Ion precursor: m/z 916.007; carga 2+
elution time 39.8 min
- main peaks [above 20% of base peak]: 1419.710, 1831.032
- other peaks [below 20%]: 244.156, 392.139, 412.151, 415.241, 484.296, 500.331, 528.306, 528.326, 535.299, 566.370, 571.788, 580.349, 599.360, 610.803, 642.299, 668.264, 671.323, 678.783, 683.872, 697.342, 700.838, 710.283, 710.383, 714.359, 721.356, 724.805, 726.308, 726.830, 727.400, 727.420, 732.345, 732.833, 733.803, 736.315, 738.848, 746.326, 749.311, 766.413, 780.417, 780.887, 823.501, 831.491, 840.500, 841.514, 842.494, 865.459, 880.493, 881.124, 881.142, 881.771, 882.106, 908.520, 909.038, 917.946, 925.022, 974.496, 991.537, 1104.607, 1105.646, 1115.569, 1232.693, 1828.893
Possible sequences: {"ATGK(cam)IAQIPVSEAYLGR": "35%"}
Peak annotations: y9 (991.537), b8 (840.500), b6 (599.360), b5 (528.306), b7-NH3 (710.383), y9-NH3 (974.496), y10 (1104.607), b7 (727.400), y16²⁺ (880.493), b11-H2O (1105.646)

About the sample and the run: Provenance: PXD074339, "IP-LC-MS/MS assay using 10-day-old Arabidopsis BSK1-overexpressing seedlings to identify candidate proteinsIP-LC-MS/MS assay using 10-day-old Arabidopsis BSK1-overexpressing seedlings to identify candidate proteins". Organism(s): Arabidopsis thaliana. Sample details: material: seedlings; time: 10 days; extract: anti-GFP immunoprecipitation. The digestion used trypsin. Spectra were recorded on timsTOF Pro using CID fragmentation.